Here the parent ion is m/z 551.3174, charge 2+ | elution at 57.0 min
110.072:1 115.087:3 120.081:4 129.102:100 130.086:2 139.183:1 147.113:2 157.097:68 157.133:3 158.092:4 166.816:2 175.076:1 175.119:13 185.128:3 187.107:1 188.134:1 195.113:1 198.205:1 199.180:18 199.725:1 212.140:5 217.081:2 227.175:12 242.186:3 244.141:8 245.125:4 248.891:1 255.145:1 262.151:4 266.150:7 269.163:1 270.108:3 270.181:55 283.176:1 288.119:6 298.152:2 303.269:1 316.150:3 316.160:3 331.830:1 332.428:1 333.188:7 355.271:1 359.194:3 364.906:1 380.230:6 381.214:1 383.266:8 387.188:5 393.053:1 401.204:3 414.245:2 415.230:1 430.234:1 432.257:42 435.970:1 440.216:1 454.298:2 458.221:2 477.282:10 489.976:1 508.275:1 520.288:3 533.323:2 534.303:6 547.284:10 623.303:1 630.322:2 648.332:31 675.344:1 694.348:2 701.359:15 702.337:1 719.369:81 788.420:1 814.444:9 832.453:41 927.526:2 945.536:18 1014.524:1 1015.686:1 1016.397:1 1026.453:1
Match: (carb)-ILIATDVASR
Confidence: likely, 65%
Lower-ranked matches: (carb)-ILLATDVASR (long shot, 35%)
Observed mass: 1100.620 Da
Matched peaks, assuming the first: 175.119 (y1), 262.151 (y2), 333.188 (y3), 432.257 (y4), 547.284 (y5), 648.332 (y6), 719.369 (y7), 832.453 (y8), 945.536 (y9), 157.097 (b1), 270.181 (b2), 383.266 (b3), 454.298 (b4), 158.092 (y1-17), 244.141 (y2-18), 245.125 (y2-17), 316.160 (y3-17), 414.245 (y4-18), 415.230 (y4-17), 630.322 (y6-18), 701.359 (y7-18), 702.337 (y7-17), 814.444 (y8-18), 129.102 (a1), 242.186 (a2), 355.271 (a3), 157.133 (internal-IA-28), 185.128 (internal-IA), 199.180 (internal-LI-28), 217.081 (internal-TD), 227.175 (internal-LI), 270.108 (internal-ATD-18), 288.119 (internal-ATD), 316.150 (internal-TDV), 387.188 (internal-ATDV), 401.204 (internal-IATD)

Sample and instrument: The sample is from Homo sapiens. The sample: clinical group: histologically normal; time: adult; material: CD4+ T cells; extract: basic reversed-phase peptide fractionation; method: basic reversed-phase fractionation, LTQ Orbitrap Velos; fraction: 21. Digested with trypsin. Fragmentation | HCD.